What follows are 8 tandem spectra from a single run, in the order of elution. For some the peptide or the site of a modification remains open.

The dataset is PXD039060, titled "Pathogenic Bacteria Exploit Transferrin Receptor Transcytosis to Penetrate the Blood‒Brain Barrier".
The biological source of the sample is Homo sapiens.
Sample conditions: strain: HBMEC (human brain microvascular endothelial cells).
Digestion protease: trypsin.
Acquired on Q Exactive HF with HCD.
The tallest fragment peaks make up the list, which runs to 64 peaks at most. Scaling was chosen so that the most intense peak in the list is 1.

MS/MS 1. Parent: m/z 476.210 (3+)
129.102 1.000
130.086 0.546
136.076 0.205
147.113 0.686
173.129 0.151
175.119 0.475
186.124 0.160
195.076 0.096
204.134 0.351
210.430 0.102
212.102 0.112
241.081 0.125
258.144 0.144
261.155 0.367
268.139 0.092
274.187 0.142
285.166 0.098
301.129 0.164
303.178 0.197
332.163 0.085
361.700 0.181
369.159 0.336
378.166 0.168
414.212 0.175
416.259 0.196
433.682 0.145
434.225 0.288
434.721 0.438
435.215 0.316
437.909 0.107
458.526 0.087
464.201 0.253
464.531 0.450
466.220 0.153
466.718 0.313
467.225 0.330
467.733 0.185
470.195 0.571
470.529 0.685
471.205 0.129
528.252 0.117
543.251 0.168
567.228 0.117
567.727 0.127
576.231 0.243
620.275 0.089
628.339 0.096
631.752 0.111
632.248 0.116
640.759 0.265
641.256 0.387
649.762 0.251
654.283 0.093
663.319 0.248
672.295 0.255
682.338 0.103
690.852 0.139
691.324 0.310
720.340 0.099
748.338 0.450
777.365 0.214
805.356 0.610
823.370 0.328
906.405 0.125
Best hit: QREEEIEAQEK and a calcium ion in place of two protons (+37.947 Da), position not fixed by the fragments
P(correct): 0.90
Taxon: Homo sapiens
Ions assigned:
129.102 1.000 = y1-H2O
130.086 0.546 = y1-NH3
136.076 0.205 = none
147.113 0.686 = y1
173.129 0.151 = none
175.119 0.475 = none
186.124 0.160 = none
195.076 0.096 = none
204.134 0.351 = none
210.430 0.102 = none
212.102 0.112 = none
241.081 0.125 = none
258.144 0.144 = y2-H2O
261.155 0.367 = none
268.139 0.092 = b2-NH3
274.187 0.142 = none
285.166 0.098 = b2
301.129 0.164 = none
303.178 0.197 = none
332.163 0.085 = none
361.700 0.181 = none
369.159 0.336 = y6-H2O++
378.166 0.168 = y6++
414.212 0.175 = b3
416.259 0.196 = none
433.682 0.145 = y7-H2O++
434.225 0.288 = none
434.721 0.438 = none
435.215 0.316 = none
437.909 0.107 = none
458.526 0.087 = none
464.201 0.253 = none
464.531 0.450 = none
466.220 0.153 = none
466.718 0.313 = none
467.225 0.330 = none
467.733 0.185 = none
470.195 0.571 = none
470.529 0.685 = prec-NH3+++
471.205 0.129 = none
528.252 0.117 = none
543.251 0.168 = b4
567.228 0.117 = b9-H2O++
567.727 0.127 = b9-NH3++
576.231 0.243 = b9++
620.275 0.089 = none
628.339 0.096 = none
631.752 0.111 = b10-H2O++
632.248 0.116 = b10-NH3++
640.759 0.265 = b10++
641.256 0.387 = b10++ M+1
649.762 0.251 = none
654.283 0.093 = b5-H2O
663.319 0.248 = none
672.295 0.255 = b5
682.338 0.103 = none
690.852 0.139 = none
691.324 0.310 = none
720.340 0.099 = none
748.338 0.450 = none
777.365 0.214 = none
805.356 0.610 = none
823.370 0.328 = none
906.405 0.125 = none

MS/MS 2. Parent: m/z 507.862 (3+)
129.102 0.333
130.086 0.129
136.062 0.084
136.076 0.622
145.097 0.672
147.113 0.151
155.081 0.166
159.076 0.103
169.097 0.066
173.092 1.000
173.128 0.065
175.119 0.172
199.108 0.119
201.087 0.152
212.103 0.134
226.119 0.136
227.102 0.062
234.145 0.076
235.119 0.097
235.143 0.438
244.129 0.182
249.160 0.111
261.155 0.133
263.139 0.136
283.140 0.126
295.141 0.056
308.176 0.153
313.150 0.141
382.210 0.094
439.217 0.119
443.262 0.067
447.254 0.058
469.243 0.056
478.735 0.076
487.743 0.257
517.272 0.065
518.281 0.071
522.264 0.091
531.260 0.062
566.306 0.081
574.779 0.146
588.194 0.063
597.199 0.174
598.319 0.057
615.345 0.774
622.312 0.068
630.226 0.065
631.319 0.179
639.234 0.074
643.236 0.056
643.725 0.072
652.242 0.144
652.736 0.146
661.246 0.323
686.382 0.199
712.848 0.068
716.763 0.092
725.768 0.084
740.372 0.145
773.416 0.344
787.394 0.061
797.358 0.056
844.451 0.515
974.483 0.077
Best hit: AESEEMETSQAGSK, carrying a calcium ion in place of two protons (+37.947 Da) at an undetermined site
P(correct): 0.35
Ions assigned:
129.102 0.333 = y1-H2O
130.086 0.129 = y1-NH3
136.062 0.084 = none
136.076 0.622 = none
145.097 0.672 = none
147.113 0.151 = y1
155.081 0.166 = none
159.076 0.103 = none
169.097 0.066 = none
173.092 1.000 = a2
173.128 0.065 = none
175.119 0.172 = none
199.108 0.119 = none
201.087 0.152 = b2
212.103 0.134 = none
226.119 0.136 = none
227.102 0.062 = none
234.145 0.076 = y2
235.119 0.097 = none
235.143 0.438 = none
244.129 0.182 = none
249.160 0.111 = none
261.155 0.133 = none
263.139 0.136 = none
283.140 0.126 = none
295.141 0.056 = none
308.176 0.153 = none
313.150 0.141 = none
382.210 0.094 = none
439.217 0.119 = none
443.262 0.067 = none
447.254 0.058 = none
469.243 0.056 = none
478.735 0.076 = none
487.743 0.257 = none
517.272 0.065 = none
518.281 0.071 = none
522.264 0.091 = none
531.260 0.062 = none
566.306 0.081 = none
574.779 0.146 = none
588.194 0.063 = none
597.199 0.174 = none
598.319 0.057 = none
615.345 0.774 = none
622.312 0.068 = none
630.226 0.065 = none
631.319 0.179 = none
639.234 0.074 = none
643.236 0.056 = none
643.725 0.072 = none
652.242 0.144 = y12-H2O++
652.736 0.146 = y12-NH3++
661.246 0.323 = y12++
686.382 0.199 = none
712.848 0.068 = none
716.763 0.092 = y13-H2O++
725.768 0.084 = y13++
740.372 0.145 = none
773.416 0.344 = none
787.394 0.061 = none
797.358 0.056 = none
844.451 0.515 = none
974.483 0.077 = none

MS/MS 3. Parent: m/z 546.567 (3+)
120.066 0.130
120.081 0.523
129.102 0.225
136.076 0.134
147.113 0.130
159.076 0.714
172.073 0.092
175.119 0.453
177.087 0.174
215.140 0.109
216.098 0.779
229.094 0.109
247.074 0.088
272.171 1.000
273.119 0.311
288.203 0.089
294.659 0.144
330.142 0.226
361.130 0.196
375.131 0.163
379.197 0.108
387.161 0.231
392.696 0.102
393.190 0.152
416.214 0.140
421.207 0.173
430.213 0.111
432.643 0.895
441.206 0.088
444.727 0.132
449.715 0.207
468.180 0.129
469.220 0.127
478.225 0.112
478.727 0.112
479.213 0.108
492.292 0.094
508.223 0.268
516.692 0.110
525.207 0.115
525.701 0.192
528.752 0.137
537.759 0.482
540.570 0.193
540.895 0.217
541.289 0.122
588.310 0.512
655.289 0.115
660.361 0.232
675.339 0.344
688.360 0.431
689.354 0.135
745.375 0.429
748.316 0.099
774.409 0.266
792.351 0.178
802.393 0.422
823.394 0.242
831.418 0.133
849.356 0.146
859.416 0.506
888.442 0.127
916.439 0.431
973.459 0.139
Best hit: DSSGQHVDVSPTSQR and a calcium ion in place of two protons (+37.947 Da), position not fixed by the fragments
P(correct): 0.40
Ions assigned:
120.066 0.130 = none
120.081 0.523 = none
129.102 0.225 = none
136.076 0.134 = none
147.113 0.130 = none
159.076 0.714 = none
172.073 0.092 = none
175.119 0.453 = y1
177.087 0.174 = none
215.140 0.109 = none
216.098 0.779 = none
229.094 0.109 = none
247.074 0.088 = none
272.171 1.000 = none
273.119 0.311 = internal-SGQ
288.203 0.089 = none
294.659 0.144 = y5++
330.142 0.226 = none
361.130 0.196 = none
375.131 0.163 = b7++
379.197 0.108 = y7-NH3++
387.161 0.231 = none
392.696 0.102 = none
393.190 0.152 = none
416.214 0.140 = none
421.207 0.173 = none
430.213 0.111 = none
432.643 0.895 = b8++
441.206 0.088 = none
444.727 0.132 = none
449.715 0.207 = none
468.180 0.129 = none
469.220 0.127 = none
478.225 0.112 = none
478.727 0.112 = none
479.213 0.108 = none
492.292 0.094 = none
508.223 0.268 = none
516.692 0.110 = b10-H2O++
525.207 0.115 = none
525.701 0.192 = none
528.752 0.137 = none
537.759 0.482 = none
540.570 0.193 = none
540.895 0.217 = prec-NH3+++
541.289 0.122 = none
588.310 0.512 = y5
655.289 0.115 = none
660.361 0.232 = none
675.339 0.344 = y6
688.360 0.431 = none
689.354 0.135 = none
745.375 0.429 = none
748.316 0.099 = none
774.409 0.266 = y7
792.351 0.178 = none
802.393 0.422 = none
823.394 0.242 = none
831.418 0.133 = none
849.356 0.146 = none
859.416 0.506 = none
888.442 0.127 = none
916.439 0.431 = none
973.459 0.139 = none

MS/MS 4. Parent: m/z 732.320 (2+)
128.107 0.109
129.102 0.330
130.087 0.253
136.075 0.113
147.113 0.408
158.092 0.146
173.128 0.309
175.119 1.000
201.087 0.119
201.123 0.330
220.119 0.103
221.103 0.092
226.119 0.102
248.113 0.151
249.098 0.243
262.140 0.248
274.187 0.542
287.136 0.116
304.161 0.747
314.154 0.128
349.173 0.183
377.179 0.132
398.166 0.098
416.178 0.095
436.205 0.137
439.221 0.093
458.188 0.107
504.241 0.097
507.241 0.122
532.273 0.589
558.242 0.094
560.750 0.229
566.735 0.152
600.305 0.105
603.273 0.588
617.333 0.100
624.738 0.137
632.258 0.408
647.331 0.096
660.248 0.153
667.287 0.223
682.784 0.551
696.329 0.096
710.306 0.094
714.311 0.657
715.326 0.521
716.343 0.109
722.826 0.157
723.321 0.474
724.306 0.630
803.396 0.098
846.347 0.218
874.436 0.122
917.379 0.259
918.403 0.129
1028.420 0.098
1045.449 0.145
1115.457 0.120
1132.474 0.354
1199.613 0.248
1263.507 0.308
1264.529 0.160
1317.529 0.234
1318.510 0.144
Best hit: VTMSQASTEASSDK, carrying a sodium ion in place of a proton (+21.982 Da) at an undetermined site
P(correct): 0.90
Taxon: Homo sapiens
Ions assigned:
128.107 0.109 = none
129.102 0.330 = y1-H2O
130.087 0.253 = y1-NH3
136.075 0.113 = none
147.113 0.408 = y1
158.092 0.146 = none
173.128 0.309 = a2
175.119 1.000 = none
201.087 0.119 = none
201.123 0.330 = b2
220.119 0.103 = none
221.103 0.092 = none
226.119 0.102 = none
248.113 0.151 = none
249.098 0.243 = none
262.140 0.248 = y2
274.187 0.542 = none
287.136 0.116 = internal-SQA
304.161 0.747 = none
314.154 0.128 = b3-H2O
349.173 0.183 = y3
377.179 0.132 = none
398.166 0.098 = none
416.178 0.095 = none
436.205 0.137 = y4
439.221 0.093 = none
458.188 0.107 = none
504.241 0.097 = none
507.241 0.122 = y5
532.273 0.589 = none
558.242 0.094 = none
560.750 0.229 = none
566.735 0.152 = y11++
600.305 0.105 = none
603.273 0.588 = none
617.333 0.100 = none
624.738 0.137 = none
632.258 0.408 = y12++
647.331 0.096 = none
660.248 0.153 = none
667.287 0.223 = none
682.784 0.551 = y13++
696.329 0.096 = none
710.306 0.094 = none
714.311 0.657 = none
715.326 0.521 = none
716.343 0.109 = none
722.826 0.157 = none
723.321 0.474 = prec-H2O++
724.306 0.630 = none
803.396 0.098 = none
846.347 0.218 = y8
874.436 0.122 = none
917.379 0.259 = y9
918.403 0.129 = none
1028.420 0.098 = b10
1045.449 0.145 = y10
1115.457 0.120 = b11
1132.474 0.354 = y11
1199.613 0.248 = none
1263.507 0.308 = y12
1264.529 0.160 = none
1317.529 0.234 = b13
1318.510 0.144 = none

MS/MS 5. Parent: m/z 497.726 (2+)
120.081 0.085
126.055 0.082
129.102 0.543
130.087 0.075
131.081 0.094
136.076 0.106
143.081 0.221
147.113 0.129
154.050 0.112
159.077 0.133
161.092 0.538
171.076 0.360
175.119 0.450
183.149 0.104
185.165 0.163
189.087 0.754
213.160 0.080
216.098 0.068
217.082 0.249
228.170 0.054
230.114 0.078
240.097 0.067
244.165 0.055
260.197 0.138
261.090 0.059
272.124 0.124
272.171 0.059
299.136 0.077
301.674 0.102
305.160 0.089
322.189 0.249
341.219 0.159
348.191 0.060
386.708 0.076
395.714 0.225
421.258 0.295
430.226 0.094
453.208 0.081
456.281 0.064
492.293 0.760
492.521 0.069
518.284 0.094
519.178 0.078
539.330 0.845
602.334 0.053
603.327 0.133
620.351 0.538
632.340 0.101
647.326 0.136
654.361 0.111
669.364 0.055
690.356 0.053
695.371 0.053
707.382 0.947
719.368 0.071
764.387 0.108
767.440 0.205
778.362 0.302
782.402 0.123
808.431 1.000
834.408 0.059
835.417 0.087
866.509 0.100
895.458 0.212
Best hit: SEMEEELK
P(correct): 0.85
Calculated monoisotopic mass: 993.4325 Da
Intensity explained: 19%
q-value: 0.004
Taxon: Homo sapiens
Ions assigned:
120.081 0.085 = none
126.055 0.082 = none
129.102 0.543 = y1-H2O
130.087 0.075 = y1-NH3
131.081 0.094 = none
136.076 0.106 = none
143.081 0.221 = none
147.113 0.129 = y1
154.050 0.112 = none
159.077 0.133 = none
161.092 0.538 = none
171.076 0.360 = none
175.119 0.450 = none
183.149 0.104 = none
185.165 0.163 = none
189.087 0.754 = a2
213.160 0.080 = none
216.098 0.068 = none
217.082 0.249 = b2
228.170 0.054 = none
230.114 0.078 = none
240.097 0.067 = none
244.165 0.055 = none
260.197 0.138 = y2
261.090 0.059 = none
272.124 0.124 = none
272.171 0.059 = none
299.136 0.077 = none
301.674 0.102 = none
305.160 0.089 = none
322.189 0.249 = none
341.219 0.159 = none
348.191 0.060 = none
386.708 0.076 = none
395.714 0.225 = none
421.258 0.295 = none
430.226 0.094 = none
453.208 0.081 = none
456.281 0.064 = none
492.293 0.760 = none
492.521 0.069 = none
518.284 0.094 = y4
519.178 0.078 = none
539.330 0.845 = none
602.334 0.053 = none
603.327 0.133 = none
620.351 0.538 = none
632.340 0.101 = none
647.326 0.136 = y5
654.361 0.111 = none
669.364 0.055 = none
690.356 0.053 = none
695.371 0.053 = none
707.382 0.947 = none
719.368 0.071 = none
764.387 0.108 = none
767.440 0.205 = none
778.362 0.302 = y6
782.402 0.123 = none
808.431 1.000 = none
834.408 0.059 = none
835.417 0.087 = none
866.509 0.100 = none
895.458 0.212 = none

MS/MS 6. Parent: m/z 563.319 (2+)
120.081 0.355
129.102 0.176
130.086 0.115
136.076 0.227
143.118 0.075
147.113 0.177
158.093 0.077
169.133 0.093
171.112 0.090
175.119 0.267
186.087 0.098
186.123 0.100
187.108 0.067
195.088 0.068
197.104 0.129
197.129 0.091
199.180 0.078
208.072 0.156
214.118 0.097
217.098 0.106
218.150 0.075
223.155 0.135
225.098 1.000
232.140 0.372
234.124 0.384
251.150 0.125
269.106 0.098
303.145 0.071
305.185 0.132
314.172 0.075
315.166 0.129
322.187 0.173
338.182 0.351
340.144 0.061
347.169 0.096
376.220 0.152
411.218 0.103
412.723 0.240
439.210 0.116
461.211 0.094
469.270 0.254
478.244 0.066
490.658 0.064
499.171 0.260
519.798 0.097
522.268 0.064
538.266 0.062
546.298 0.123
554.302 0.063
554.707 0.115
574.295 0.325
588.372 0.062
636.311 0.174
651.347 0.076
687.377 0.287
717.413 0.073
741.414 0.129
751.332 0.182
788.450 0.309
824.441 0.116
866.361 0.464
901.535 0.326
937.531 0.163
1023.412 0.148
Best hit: LHSAELQLSK
P(correct): 0.90
Calculated monoisotopic mass: 1124.6190 Da
Intensity explained: 16%
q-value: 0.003
Taxon: Homo sapiens
Ions assigned:
120.081 0.355 = none
129.102 0.176 = y1-H2O
130.086 0.115 = y1-NH3
136.076 0.227 = none
143.118 0.075 = none
147.113 0.177 = y1
158.093 0.077 = none
169.133 0.093 = none
171.112 0.090 = none
175.119 0.267 = none
186.087 0.098 = none
186.123 0.100 = none
187.108 0.067 = none
195.088 0.068 = none
197.104 0.129 = none
197.129 0.091 = none
199.180 0.078 = none
208.072 0.156 = none
214.118 0.097 = none
217.098 0.106 = none
218.150 0.075 = none
223.155 0.135 = a2
225.098 1.000 = none
232.140 0.372 = none
234.124 0.384 = none
251.150 0.125 = b2
269.106 0.098 = none
303.145 0.071 = none
305.185 0.132 = none
314.172 0.075 = none
315.166 0.129 = none
322.187 0.173 = none
338.182 0.351 = b3
340.144 0.061 = none
347.169 0.096 = none
376.220 0.152 = none
411.218 0.103 = none
412.723 0.240 = none
439.210 0.116 = none
461.211 0.094 = none
469.270 0.254 = none
478.244 0.066 = none
490.658 0.064 = none
499.171 0.260 = none
519.798 0.097 = none
522.268 0.064 = none
538.266 0.062 = b5
546.298 0.123 = none
554.302 0.063 = none
554.707 0.115 = none
574.295 0.325 = none
588.372 0.062 = y5
636.311 0.174 = none
651.347 0.076 = b6
687.377 0.287 = none
717.413 0.073 = y6
741.414 0.129 = none
751.332 0.182 = none
788.450 0.309 = y7
824.441 0.116 = none
866.361 0.464 = none
901.535 0.326 = none
937.531 0.163 = none
1023.412 0.148 = none

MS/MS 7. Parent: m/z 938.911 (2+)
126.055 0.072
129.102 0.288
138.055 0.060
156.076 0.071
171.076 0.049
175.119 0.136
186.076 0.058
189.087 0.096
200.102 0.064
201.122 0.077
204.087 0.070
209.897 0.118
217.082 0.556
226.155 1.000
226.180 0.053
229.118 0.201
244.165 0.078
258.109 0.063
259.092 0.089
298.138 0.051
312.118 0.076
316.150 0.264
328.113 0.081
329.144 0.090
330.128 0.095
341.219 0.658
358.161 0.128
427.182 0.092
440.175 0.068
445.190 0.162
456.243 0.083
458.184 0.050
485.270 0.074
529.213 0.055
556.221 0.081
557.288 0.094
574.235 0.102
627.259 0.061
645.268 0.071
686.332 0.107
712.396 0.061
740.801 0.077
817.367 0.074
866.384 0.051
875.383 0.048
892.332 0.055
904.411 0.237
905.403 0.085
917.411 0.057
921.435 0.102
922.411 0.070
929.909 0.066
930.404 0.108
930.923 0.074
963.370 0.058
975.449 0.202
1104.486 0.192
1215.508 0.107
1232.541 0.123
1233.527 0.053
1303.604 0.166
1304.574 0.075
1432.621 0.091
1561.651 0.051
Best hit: SEVEEAQEASMETDPKP
P(correct): 0.99
Calculated monoisotopic mass: 1875.8044 Da
Intensity explained: 72%
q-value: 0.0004
Taxon: Homo sapiens
Ions assigned:
126.055 0.072 = none
129.102 0.288 = none
138.055 0.060 = none
156.076 0.071 = none
171.076 0.049 = none
175.119 0.136 = none
186.076 0.058 = none
189.087 0.096 = a2
200.102 0.064 = internal-AQ
201.122 0.077 = internal-EV-CO
204.087 0.070 = none
209.897 0.118 = none
217.082 0.556 = b2
226.155 1.000 = y2-H2O
226.180 0.053 = none
229.118 0.201 = internal-EV
244.165 0.078 = y2
258.109 0.063 = internal-QE
259.092 0.089 = internal-EE
298.138 0.051 = b3-H2O
312.118 0.076 = internal-EEA-H2O
316.150 0.264 = b3
328.113 0.081 = none
329.144 0.090 = internal-EAQ
330.128 0.095 = internal-EEA
341.219 0.658 = y3
358.161 0.128 = internal-EVE
427.182 0.092 = b4-H2O
440.175 0.068 = none
445.190 0.162 = b4
456.243 0.083 = y4
458.184 0.050 = internal-EEAQ
485.270 0.074 = none
529.213 0.055 = none
556.221 0.081 = b5-H2O
557.288 0.094 = y5
574.235 0.102 = b5
627.259 0.061 = b6-H2O
645.268 0.071 = b6
686.332 0.107 = y6
712.396 0.061 = none
740.801 0.077 = none
817.367 0.074 = y7
866.384 0.051 = none
875.383 0.048 = none
892.332 0.055 = none
904.411 0.237 = y8
905.403 0.085 = none
917.411 0.057 = none
921.435 0.102 = none
922.411 0.070 = none
929.909 0.066 = prec-H2O++
930.404 0.108 = prec-NH3++
930.923 0.074 = none
963.370 0.058 = none
975.449 0.202 = y9
1104.486 0.192 = y10
1215.508 0.107 = y11-NH3
1232.541 0.123 = y11
1233.527 0.053 = none
1303.604 0.166 = none
1304.574 0.075 = none
1432.621 0.091 = y13
1561.651 0.051 = y14

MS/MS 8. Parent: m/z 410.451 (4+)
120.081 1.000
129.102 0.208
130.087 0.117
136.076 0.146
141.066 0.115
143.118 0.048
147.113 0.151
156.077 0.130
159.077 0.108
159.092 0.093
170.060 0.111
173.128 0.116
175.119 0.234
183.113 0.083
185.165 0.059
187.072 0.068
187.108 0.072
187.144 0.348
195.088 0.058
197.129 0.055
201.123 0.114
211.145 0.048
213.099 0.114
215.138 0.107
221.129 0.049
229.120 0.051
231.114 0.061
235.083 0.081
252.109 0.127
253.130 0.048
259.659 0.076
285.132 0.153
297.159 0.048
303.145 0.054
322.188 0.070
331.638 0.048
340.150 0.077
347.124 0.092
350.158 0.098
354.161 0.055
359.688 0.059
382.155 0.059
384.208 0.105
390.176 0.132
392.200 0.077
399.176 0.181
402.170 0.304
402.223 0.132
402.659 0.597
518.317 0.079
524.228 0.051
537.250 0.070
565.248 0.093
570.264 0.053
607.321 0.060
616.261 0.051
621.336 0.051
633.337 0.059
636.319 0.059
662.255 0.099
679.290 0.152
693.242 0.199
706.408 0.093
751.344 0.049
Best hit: FNHFSLTLNTNHGH
P(correct): 0.85
Calculated monoisotopic mass: 1637.7699 Da
Intensity explained: 29%
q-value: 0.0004
Taxon: Homo sapiens
Ions assigned:
120.081 1.000 = imm F
129.102 0.208 = none
130.087 0.117 = none
136.076 0.146 = none
141.066 0.115 = none
143.118 0.048 = none
147.113 0.151 = none
156.077 0.130 = y1
159.077 0.108 = none
159.092 0.093 = none
170.060 0.111 = none
173.128 0.116 = none
175.119 0.234 = none
183.113 0.083 = none
185.165 0.059 = none
187.072 0.068 = none
187.108 0.072 = none
187.144 0.348 = none
195.088 0.058 = y2-H2O
197.129 0.055 = none
201.123 0.114 = none
211.145 0.048 = none
213.099 0.114 = y2
215.138 0.107 = none
221.129 0.049 = none
229.120 0.051 = none
231.114 0.061 = none
235.083 0.081 = none
252.109 0.127 = none
253.130 0.048 = none
259.659 0.076 = none
285.132 0.153 = none
297.159 0.048 = none
303.145 0.054 = none
322.188 0.070 = none
331.638 0.048 = y6-NH3++
340.150 0.077 = y6++
347.124 0.092 = none
350.158 0.098 = y3
354.161 0.055 = none
359.688 0.059 = none
382.155 0.059 = b3-NH3
384.208 0.105 = none
390.176 0.132 = none
392.200 0.077 = none
399.176 0.181 = b3
402.170 0.304 = none
402.223 0.132 = none
402.659 0.597 = none
518.317 0.079 = none
524.228 0.051 = none
537.250 0.070 = none
565.248 0.093 = y5
570.264 0.053 = none
607.321 0.060 = none
616.261 0.051 = b5-NH3
621.336 0.051 = none
633.337 0.059 = none
636.319 0.059 = b11-H2O++
662.255 0.099 = y6-NH3
679.290 0.152 = y6
693.242 0.199 = none
706.408 0.093 = none
751.344 0.049 = none